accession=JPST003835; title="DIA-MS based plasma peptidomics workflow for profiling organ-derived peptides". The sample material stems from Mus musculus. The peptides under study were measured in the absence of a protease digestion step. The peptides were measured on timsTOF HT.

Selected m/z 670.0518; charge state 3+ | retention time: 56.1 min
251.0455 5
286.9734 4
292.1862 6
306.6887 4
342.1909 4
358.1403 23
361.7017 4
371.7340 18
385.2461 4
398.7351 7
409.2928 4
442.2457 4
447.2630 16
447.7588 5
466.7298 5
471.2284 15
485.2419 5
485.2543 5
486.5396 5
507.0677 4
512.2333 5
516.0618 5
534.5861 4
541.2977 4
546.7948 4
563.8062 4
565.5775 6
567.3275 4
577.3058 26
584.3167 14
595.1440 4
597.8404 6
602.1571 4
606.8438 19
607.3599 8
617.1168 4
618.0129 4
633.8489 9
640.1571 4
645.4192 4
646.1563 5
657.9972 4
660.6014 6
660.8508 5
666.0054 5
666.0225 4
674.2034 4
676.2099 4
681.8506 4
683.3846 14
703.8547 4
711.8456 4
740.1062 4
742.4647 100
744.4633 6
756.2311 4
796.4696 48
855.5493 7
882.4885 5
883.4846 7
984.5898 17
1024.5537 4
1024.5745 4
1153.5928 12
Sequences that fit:
* VDNRVVLPMELPIRMLI (99%)
Chemical formula: C90H158N24O23S2
Explained intensity: 65%
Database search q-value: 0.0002
Precursor neutral mass: 2007.134 Da
Order not shown by the fragments: V1-R4, I13-M15
Peak identities: 342.19 b6^2, 358.14 int. PME, 371.73 y6^2, 398.74 b7^2, 447.26 b8^2, 471.23 int. LPME, 485.24 b4, 577.31 b10^2, 584.32 b5, 597.84 y10-18^2, 606.84 y10^2, 633.85 b11^2, 645.42 y5, 683.38 b6, 742.46 y6, 796.47 b7, 855.55 y7, 882.49 b15^2, 984.59 y8, 1024.55 b9, 1153.59 b10